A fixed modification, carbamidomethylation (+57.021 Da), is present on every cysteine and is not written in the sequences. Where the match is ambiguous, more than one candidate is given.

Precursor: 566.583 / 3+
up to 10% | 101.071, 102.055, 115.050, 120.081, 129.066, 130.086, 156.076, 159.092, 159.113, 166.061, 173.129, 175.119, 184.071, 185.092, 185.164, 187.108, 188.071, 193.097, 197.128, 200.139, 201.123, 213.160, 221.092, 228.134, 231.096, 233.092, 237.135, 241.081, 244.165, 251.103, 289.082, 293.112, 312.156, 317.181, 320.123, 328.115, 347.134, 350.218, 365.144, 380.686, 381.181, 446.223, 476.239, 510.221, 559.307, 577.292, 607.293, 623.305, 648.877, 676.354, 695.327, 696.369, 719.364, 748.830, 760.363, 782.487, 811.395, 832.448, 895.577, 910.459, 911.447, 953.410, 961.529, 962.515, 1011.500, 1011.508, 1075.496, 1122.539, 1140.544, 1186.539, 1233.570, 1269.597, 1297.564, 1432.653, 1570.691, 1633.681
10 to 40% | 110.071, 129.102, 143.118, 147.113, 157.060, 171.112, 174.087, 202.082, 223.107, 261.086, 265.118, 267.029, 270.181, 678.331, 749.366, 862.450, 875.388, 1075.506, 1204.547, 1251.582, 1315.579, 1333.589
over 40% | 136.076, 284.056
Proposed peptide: NSYEESLDHLESM(+15.99)K
Estimated confidence: secure, 99%
Competing matches: n/a
PTMs: oxidation on M13; Matched intensity: 38%; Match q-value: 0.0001; Neutral mass: 1696.727 Da
Explained peaks:
ion	m/z
E immonium	102.055
H immonium	110.071
y(1)-H2O	129.102
y(1)-NH3	130.086
Y immonium	136.076
y(1)	147.113
a(2)	174.087
b(2)-H2O	184.071
b(2)	202.082
y(5)^2	312.156
y(3)-CH4SO	317.181
b(3)-H2O	347.134
b(3)	365.144
y(6)^2	380.686
y(3)	381.181
y(4)-CH4SO	446.223
y(4)	510.221
y(5)-CH4SO	559.307
y(5)	623.305
y(6)-CH4SO	696.369
y(12)^2	748.830
y(6)	760.363
y(7)-CH4SO	811.395
y(7)	875.388
y(9)-CH4SO	1011.508
y(9)	1075.506
y(10)-CH4SO	1140.544
y(10)-H2O	1186.539
y(10)	1204.547
y(11)-CH4SO	1269.597
y(11)-H2O	1315.579
y(11)	1333.589
y(12)-CH4SO	1432.653

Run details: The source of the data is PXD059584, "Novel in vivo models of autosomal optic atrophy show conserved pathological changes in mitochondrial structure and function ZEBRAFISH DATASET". The sample was prepared from Danio rerio. Sample conditions: material: larval heads. Protease: trypsin. The instrument used was Q Exactive. Charge deconvolution was applied to those fragments whose charge was readable.